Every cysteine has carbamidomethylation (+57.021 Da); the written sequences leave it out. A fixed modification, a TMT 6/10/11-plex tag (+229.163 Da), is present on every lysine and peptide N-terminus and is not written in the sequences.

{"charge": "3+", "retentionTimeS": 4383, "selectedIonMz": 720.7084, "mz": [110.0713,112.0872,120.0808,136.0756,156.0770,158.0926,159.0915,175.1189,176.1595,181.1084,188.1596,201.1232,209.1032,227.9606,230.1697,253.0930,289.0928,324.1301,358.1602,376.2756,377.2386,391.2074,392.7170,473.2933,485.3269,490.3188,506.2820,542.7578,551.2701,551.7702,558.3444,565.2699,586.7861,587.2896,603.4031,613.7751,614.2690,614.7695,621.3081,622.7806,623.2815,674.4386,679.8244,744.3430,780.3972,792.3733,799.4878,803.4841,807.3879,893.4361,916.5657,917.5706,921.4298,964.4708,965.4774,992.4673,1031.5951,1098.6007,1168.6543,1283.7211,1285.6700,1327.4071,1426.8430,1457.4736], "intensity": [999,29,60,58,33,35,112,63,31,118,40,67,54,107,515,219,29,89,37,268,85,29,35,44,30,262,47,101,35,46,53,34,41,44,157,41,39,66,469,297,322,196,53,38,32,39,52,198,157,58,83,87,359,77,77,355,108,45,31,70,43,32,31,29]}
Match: FEDWNAHDIEALNK, 99%
Modified residues: only the fixed ones; Elemental formula: C92[13C]8H148N22[15N]2O29; Matched intensity: 81%; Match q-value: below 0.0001
Ions assigned:
- 110.0713: imm H
- 230.1697: cleaved tag
- 621.3081: b(3)
- 921.4298: b(5)
- 992.4673: b(6)
- 623.2815: b(8) 2+ M+1
- 622.7806: b(8) 2+
- 376.2756: y(1)
- 490.3188: y(2)
- 253.0930: internal HD
- 803.4841: y(5)
- 674.4386: y(4)
- 603.4031: y(3)
- 807.3879: b(4)
- 181.1084: internal AH-CO
- 159.0915: imm W
- 1031.5951: y(7)
- 324.1301: internal AHD
- 917.5706: y(6) M+1
- 377.2386: b(1)
- 916.5657: y(6)
- 965.4774: a(6) M+1
- 964.4708: a(6)
- 120.0808: imm F
- 893.4361: a(5)
- 209.1032: internal AH
- 506.2820: b(2)
- 473.2933: y(2)-NH3
- 613.7751: b(8)-H2O 2+
- 614.2690: b(8)-NH3 2+
- 358.1602: internal DIE
- 565.2699: b(7) 2+
- 1168.6543: y(8)

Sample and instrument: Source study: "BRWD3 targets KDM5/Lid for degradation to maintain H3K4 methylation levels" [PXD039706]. Species of origin: Drosophila melanogaster. Recorded for this sample: material: embryos; time: 18-24 h after egg laying; extract: anti-HA immunoprecipitation; mixed conditions: BRWD3-HA IP and Oregon-R control IP, 3 replicates each. The protease here was trypsin. Recorded with HCD fragmentation (instrument: Orbitrap Fusion).